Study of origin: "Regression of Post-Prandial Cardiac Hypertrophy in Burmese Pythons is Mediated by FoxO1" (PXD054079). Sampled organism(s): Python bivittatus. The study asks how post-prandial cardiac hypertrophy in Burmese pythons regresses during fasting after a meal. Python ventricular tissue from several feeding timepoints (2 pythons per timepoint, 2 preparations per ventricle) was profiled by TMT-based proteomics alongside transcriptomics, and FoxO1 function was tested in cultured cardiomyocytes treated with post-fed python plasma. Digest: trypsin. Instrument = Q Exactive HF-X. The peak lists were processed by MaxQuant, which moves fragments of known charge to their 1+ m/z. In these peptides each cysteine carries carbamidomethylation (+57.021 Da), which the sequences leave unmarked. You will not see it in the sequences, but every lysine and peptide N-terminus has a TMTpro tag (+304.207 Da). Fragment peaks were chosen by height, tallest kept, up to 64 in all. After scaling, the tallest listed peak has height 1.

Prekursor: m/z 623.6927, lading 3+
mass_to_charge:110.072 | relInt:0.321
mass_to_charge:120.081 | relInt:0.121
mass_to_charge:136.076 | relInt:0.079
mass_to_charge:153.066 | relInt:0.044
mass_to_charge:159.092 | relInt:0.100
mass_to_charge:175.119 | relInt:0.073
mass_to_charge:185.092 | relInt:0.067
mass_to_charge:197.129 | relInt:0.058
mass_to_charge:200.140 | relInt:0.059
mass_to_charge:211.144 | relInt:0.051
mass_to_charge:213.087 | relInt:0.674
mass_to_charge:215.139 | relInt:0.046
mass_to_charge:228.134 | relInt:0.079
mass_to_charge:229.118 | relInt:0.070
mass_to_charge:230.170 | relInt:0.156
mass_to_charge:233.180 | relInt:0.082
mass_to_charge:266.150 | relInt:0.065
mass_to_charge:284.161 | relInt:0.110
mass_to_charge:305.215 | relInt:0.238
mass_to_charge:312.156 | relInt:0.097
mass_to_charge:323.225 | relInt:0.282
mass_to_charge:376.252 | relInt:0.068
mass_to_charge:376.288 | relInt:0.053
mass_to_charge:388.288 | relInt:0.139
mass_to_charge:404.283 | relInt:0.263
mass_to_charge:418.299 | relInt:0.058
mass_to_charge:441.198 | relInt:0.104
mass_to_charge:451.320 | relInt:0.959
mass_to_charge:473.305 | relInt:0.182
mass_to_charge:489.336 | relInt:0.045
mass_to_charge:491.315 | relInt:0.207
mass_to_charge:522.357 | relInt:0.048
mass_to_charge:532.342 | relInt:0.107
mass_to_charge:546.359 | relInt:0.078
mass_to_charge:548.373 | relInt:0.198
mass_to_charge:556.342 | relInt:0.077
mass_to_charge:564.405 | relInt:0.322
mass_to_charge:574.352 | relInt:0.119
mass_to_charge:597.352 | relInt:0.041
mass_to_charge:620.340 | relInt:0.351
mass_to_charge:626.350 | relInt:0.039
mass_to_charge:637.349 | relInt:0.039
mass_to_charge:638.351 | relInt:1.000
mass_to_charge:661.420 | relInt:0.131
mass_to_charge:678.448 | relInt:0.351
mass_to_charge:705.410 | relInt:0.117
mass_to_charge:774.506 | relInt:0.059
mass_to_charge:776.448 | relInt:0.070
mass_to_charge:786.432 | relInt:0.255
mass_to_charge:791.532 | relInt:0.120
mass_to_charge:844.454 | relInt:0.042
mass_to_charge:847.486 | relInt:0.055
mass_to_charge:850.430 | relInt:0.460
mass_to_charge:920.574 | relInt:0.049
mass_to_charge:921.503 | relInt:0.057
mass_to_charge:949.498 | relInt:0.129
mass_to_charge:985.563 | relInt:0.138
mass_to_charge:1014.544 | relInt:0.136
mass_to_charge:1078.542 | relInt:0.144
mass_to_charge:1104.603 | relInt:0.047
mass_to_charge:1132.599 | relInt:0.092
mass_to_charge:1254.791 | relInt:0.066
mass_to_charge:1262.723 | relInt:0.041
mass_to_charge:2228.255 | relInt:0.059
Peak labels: 451.320 is y1 +K, 564.405 is y2 +L, 678.448 is y3 +N, 791.532 is y4 +L, 920.574 is y5 +E, 404.283 is b1 +V, 491.315 is b2 +S, 638.351 is b3 +M[Oxidation], 850.430 is b5 +PD, 949.498 is b6 +V, 1078.542 is b7 +E, 661.420 is y3-NH3, 774.506 is y4-NH3, 473.305 is b2-H2O, 574.352 is b3-CH4SO, 620.340 is b3-H2O, 786.432 is b5-CH4SO, 1014.544 is b7-CH4SO, 376.288 is a1, 921.503 is a6, 185.092 is internal PD-CO, 200.140 is internal LN-CO, 213.087 is internal PD, 228.134 is internal LN, 229.118 is internal VE, 312.156 is internal PDV, 441.198 is internal PDVE, 305.215 is intact tag
Call: VSM[Oxidation]PDVELNLK
Estimated probability: 0.99
PTMs: oxidation on M3; Elemental formula: C70[13C]14H143N15[15N]4O25S; Error: -0.6 ppm; Explained intensity: 67%; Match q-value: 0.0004; From protein: LOW QUALITY PROTEIN: neuroblast differentiation-associated protein AHNAK-like (LOC103063636, A0A9F5N5L0); Organism: Python bivittatus; Residues whose order the peaks leave open: P4-D5